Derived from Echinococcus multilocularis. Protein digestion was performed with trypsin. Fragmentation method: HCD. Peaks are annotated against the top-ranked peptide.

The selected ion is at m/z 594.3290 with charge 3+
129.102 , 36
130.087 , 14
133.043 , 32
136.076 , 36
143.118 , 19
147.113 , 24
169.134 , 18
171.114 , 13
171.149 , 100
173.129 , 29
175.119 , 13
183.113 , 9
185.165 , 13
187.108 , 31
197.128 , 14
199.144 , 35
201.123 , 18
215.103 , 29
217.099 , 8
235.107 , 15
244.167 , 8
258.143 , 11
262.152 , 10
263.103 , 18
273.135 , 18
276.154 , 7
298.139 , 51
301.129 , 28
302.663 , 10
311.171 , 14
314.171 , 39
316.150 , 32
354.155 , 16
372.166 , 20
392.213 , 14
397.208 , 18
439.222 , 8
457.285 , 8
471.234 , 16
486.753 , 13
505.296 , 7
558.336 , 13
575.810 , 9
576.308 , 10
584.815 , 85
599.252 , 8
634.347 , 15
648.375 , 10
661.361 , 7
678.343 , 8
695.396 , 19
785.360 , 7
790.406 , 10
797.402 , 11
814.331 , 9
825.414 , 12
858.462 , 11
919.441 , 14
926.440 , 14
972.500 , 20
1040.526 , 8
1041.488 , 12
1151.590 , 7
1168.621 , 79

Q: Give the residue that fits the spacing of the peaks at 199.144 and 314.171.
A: gap=115.027; residue=aspartate (D); residue mass=115.027

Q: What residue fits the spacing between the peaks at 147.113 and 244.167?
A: The spacing of 97.054 matches proline (P), whose residue mass is 97.053.

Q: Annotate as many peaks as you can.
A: 147.113 y1, 244.167 y2, 457.285 y4, 558.336 y5, 695.396 y6, 858.462 y7, 972.500 y8, 486.753 y8^2, 1168.621 y10, 584.815 y10^2, 634.347 y11^2, 199.144 b2, 314.171 b3, 129.102 y1-H2O, 130.087 y1-NH3, 1151.590 y10-NH3, 575.810 y10-H2O^2, 171.149 a2, 169.134 int VP-CO, 173.129 int VT-CO, 183.113 int VT-H2O, 187.108 int VD-CO, 197.128 int VP, 201.123 int VT, 215.103 int VD, 273.135 int YH-CO, 298.139 int DVT-H2O, 301.129 int YH, 311.171 int PVN, 316.150 int DVT, 136.076 immonium Y, 576.308 y10-H2O^2 isotope

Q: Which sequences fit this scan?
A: VVDVTVPVNYHTGRPK (99%)
Probable co-eluting peptide: FDEYEITGSK, 2+, precursor 594.77. Ions: 263.103 b2, 392.213 y4, 505.296 y5, 797.402 y7, 926.440 y8